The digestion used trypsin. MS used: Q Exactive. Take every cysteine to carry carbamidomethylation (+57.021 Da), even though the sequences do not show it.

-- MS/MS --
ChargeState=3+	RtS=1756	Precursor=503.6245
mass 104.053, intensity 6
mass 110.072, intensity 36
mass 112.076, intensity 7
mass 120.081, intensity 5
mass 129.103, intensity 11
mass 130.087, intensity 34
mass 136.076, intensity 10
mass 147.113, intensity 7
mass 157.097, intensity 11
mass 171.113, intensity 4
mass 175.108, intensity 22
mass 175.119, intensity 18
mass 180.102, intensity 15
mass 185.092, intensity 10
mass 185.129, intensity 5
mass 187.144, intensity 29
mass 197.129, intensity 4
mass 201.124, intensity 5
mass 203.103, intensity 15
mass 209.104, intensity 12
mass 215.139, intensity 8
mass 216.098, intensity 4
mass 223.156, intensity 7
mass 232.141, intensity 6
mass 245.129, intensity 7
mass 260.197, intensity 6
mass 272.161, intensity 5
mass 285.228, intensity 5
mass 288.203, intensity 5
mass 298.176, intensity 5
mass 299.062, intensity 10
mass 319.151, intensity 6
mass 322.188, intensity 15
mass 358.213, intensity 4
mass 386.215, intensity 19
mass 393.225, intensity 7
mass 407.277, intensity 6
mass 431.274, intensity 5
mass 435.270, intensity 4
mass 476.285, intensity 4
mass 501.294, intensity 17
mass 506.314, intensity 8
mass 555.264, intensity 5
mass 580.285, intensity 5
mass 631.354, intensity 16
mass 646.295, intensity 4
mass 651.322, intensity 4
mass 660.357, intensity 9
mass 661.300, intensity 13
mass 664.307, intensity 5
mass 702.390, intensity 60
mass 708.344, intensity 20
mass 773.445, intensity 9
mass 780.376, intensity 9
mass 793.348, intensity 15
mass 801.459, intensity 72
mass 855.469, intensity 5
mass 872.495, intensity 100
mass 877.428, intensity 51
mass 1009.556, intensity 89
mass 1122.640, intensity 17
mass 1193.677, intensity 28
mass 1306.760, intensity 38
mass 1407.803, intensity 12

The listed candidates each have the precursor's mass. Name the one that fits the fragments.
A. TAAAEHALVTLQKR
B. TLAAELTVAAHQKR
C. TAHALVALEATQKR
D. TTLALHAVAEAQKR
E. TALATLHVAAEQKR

Select D (TTLALHAVAEAQKR). Count the b and y ions that match: 3 for A, 4 for B, 3 for C, 12 for D and 6 for E.

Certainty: very high, 99%
Peak identities:
| m/z | ion |
|---|---|
| 872.495 | y8 |
| 1009.556 | y9 |
| 801.459 | y7 |
| 702.390 | y6 |
| 1306.760 | y12 |
| 110.072 | imm. H |
| 187.144 | int. TL-CO |
| 1193.677 | y11 |
| 175.108 | a2 |
| 175.119 | y1 |
| 1122.640 | y10 |
| 631.354 | y5 |
| 322.188 | int. ALH |
| 203.103 | b2 |
| 209.104 | int. HA |
| 1407.803 | y13 |
| 185.092 | b2-H2O |
| 215.139 | int. TL |
| 393.225 | int. ALHA |
| 855.469 | y8-NH3 |
| 431.274 | y3 |
| 185.129 | int. LA |
| 298.176 | b3-H2O |
| 197.129 | int. TL-H2O |
| 171.113 | int. AV |
| 435.270 | int. LALH |